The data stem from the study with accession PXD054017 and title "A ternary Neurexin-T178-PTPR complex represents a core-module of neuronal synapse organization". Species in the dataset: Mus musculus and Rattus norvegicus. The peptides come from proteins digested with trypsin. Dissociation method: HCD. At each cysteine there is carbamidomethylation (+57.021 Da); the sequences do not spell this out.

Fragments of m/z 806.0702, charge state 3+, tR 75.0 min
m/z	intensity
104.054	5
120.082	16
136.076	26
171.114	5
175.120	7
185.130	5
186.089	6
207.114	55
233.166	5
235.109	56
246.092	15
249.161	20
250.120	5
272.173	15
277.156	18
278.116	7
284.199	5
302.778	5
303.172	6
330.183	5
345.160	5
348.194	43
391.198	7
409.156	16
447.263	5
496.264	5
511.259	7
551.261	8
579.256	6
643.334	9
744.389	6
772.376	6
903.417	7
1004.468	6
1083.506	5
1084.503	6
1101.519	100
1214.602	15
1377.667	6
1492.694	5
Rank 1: SFIYIAVMNYLPTMEFSHPR
Conf.: 0.99
Modifications: none; Precursor error: +5.5 ppm; Share of listed intensity explained: 93%; Cleavages seen: 13 of 19; Observed mass: 2415.189 Da
Peak assignments: 104.054: imm(M); 120.082: imm(F); 136.076: imm(Y); 171.114: int AV; 175.120: y1; 185.130: int IA; 207.114: a2; 235.109: b2; 246.092: int MN; 249.161: int IY-CO; 250.120: int NY-CO; 272.173: y2; 277.156: int IY; 278.116: int NY; 284.199: int IAV; 330.183: b3-H2O; 345.160: int VMN; 348.194: b3; 391.198: int NYL; 409.156: int MNY; 447.263: int YIAV; 496.264: y4; 511.259: b4; 551.261: y9 2+; 643.334: y5; 772.376: y6; 903.417: y7; 1004.468: y8; 1083.506: y9-H2O; 1084.503: y9-H2O iso1; 1101.519: y9; 1214.602: y10; 1377.667: y11